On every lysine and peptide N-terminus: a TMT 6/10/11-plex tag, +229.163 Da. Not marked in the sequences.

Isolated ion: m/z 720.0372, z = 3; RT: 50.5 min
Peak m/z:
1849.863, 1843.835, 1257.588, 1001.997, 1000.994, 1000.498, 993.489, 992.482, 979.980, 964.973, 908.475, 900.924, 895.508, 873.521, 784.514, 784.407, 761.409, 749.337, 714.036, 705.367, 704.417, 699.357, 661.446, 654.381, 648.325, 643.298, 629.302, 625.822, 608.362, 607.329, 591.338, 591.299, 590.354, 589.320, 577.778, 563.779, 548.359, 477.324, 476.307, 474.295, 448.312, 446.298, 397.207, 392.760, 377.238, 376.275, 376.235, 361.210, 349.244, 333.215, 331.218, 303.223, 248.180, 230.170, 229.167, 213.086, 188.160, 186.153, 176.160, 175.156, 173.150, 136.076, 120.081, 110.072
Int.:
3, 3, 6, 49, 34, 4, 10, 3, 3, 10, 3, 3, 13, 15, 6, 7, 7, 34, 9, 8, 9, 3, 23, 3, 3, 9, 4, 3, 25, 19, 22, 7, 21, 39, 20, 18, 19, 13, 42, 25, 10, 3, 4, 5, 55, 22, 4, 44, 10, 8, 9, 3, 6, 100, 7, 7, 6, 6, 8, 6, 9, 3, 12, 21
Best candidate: not identified
Measured neutral mass: 2157.090 Da

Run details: This sample is of Eriocheir sinensis origin. Enzyme: trypsin. Instrument = Q Exactive HF; fragmentation = HCD.